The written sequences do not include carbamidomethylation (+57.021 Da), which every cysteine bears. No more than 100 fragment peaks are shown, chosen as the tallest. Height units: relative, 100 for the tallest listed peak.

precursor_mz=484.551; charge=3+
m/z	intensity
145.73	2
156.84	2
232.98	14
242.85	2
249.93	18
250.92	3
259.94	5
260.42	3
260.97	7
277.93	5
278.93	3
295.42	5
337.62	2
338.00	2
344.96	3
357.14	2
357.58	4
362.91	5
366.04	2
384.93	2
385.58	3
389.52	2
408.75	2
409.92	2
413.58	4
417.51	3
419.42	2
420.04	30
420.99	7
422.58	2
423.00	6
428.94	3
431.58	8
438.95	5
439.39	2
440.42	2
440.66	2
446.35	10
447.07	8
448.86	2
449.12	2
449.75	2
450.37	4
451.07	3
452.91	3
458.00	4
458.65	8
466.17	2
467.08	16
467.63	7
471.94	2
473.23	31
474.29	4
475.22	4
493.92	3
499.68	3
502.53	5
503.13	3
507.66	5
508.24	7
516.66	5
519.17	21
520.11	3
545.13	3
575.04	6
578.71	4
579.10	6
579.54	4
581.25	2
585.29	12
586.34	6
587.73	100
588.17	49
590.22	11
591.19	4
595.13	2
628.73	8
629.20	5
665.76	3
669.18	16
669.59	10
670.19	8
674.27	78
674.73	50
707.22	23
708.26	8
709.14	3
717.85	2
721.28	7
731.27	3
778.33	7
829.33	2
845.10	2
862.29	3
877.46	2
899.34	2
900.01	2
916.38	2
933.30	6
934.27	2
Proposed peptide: NYCHVGMAVGTDK (confidence 99%)
Modifications: only the fixed ones
Molecular formula: C60H94N18O20S2
Calculated monoisotopic mass: 1450.6333 Da
Matched intensity: 42%
Bonds covered: 8 of 12
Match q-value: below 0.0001
Precursor neutral mass: 1450.631 Da
Residues whose order the peaks leave open: C3-H4, G10-K13
Peaks accounted for: {"587.73": "y11^2", "674.27": "b5", "420.04": "y4", "519.17": "y5", "249.93": "a2", "669.18": "y12^2", "467.08": "b8^2", "590.22": "y6", "420.99": "y4+i", "721.28": "y7", "778.33": "y8", "575.04": "b4", "933.30": "b8", "591.19": "y6+i", "862.29": "b7", "520.11": "y5+i", "731.27": "b6", "934.27": "b8+i", "877.46": "y9"}

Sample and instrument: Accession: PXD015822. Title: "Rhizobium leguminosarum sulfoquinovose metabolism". The sample was taken from Rhizobium cf. leguminosarum. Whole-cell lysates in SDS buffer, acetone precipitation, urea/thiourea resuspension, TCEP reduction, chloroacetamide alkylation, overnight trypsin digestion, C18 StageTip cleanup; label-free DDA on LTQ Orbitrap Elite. Sample conditions: material: whole cell lysate; treatment: sulfoquinovose. The sample was digested using trypsin. Acquired on LTQ Orbitrap Elite with CID. MS2 resolution: low (0.5 m/z tolerance).